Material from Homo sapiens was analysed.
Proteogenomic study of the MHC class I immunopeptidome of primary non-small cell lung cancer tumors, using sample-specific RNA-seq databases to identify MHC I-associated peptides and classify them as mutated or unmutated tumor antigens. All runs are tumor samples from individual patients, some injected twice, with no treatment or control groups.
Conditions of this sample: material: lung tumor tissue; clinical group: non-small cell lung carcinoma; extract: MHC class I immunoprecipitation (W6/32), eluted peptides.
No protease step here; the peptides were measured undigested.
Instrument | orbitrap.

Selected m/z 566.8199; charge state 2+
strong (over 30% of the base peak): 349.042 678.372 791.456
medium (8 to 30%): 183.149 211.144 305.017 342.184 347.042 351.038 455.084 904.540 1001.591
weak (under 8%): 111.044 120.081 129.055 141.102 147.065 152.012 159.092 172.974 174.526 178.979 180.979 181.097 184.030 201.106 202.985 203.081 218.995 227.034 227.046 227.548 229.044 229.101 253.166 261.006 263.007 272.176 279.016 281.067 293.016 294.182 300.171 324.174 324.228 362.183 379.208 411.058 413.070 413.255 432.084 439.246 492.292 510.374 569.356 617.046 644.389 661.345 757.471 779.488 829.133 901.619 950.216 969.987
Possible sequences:
#1 MPLLWLRGF (near certain, 99%)
Modified residues: none; Chemical formula: C56H85N13O10S; Matched intensity: 40%; Backbone bonds with an ion: 6 of 8; Protein match: Inhibin beta A chain (INHBA, P08476); Organism: Homo sapiens
Annotated peaks:
120.081 → F immonium
159.092 → W immonium
201.106 → a2
229.101 → b2
324.174 → b3-H2O
324.228 → int. PLL
342.184 → b3
362.183 → y3-NH3
379.208 → y3
413.255 → int. LLW
492.292 → y4
569.356 → int. LWLR
661.345 → y5-NH3
678.372 → y5
779.488 → int. PLLWLR
791.456 → y6
904.540 → y7
1001.591 → y8